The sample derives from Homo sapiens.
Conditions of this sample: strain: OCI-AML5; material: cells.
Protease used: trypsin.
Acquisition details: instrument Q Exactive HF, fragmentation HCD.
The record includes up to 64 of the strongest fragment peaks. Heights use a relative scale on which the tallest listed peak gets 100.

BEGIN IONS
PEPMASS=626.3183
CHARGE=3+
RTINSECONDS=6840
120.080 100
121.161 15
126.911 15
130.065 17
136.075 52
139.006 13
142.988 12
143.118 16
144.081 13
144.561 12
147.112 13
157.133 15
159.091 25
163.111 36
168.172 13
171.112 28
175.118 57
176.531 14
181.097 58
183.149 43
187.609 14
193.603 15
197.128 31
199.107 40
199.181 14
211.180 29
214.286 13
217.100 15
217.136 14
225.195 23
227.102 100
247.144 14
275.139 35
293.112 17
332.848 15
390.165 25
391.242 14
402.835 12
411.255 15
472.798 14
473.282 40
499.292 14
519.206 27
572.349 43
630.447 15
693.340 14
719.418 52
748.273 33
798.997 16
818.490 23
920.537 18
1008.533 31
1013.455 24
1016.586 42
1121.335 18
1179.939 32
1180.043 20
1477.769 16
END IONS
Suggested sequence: [Delta:H(2)C(2)]-AEYEGDGIPTVFVAVAGR - high, 90%
PTMs: an acetaldehyde adduct on the N-terminus; Calculated mass: 1875.9367 Da; Precursor error: -1.9 ppm; Intensity explained: 47%; Cleavages seen: 10 of 17; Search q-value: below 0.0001; Observed mass: 1875.933 Da
Fragment annotation:
120.080  Imm-F
227.102  b2
175.118  y1
136.075  Imm-Y
719.418  y7
572.349  y6
1016.586  y10
199.107  a2
473.282  y5
748.273  b7
171.112  internal GI
519.206  b4
390.165  b3
818.490  y8
293.112  internal EY
143.118  internal GI-CO
247.144  internal VF